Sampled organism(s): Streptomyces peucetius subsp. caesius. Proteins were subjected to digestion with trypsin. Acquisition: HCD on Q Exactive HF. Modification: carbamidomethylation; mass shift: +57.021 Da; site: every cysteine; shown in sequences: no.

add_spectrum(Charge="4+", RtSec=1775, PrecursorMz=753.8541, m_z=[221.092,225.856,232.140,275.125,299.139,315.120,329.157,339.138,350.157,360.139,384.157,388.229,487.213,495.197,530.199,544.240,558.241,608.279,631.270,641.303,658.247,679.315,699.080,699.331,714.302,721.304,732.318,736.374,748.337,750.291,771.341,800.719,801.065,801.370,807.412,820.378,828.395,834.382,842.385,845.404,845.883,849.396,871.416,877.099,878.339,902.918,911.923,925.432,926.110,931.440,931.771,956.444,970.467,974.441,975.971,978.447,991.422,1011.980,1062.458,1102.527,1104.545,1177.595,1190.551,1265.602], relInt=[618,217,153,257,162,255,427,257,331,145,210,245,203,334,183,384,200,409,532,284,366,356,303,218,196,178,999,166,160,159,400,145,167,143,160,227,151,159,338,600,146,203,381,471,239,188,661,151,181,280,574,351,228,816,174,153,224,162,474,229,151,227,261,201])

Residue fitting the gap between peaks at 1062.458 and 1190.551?
Gap of 128.093 observed, consistent with residue mass 128.095 for lysine (K).

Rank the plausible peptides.
1) GYYGGDHQIAKPTTEEYKEITSGHGHH (high)

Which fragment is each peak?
{"y3": 350.157, "y4": 487.213, "y5": 544.240, "y6": 631.270, "y7": 732.318, "y8": 845.404, "y9": 974.441, "y10": 1102.527, "y11": 1265.602, "y16(2+)": 911.923, "y16(3+)": 608.279, "y17(2+)": 975.971, "y21(3+)": 800.719, "y24(3+)": 877.099, "y25(3+)": 931.440, "b2": 221.092, "b3": 384.157, "b7": 750.291, "b8": 878.339, "b9": 991.422, "b10": 1062.458, "b11": 1190.551, "y2-H2O": 275.125, "y7-H2O": 714.302, "y9-H2O": 956.444, "y16-H2O(2+)": 902.918, "b15-NH3(2+)": 801.370, "TEE internal": 360.139, "PTTEE internal": 558.241, "PTTEEY internal": 721.304, "y25(3+) isotope": 931.771}

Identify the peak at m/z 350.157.
The peak at m/z 350.157 is assigned to y3, which represents the last 3 residues (GHH), charge 1+.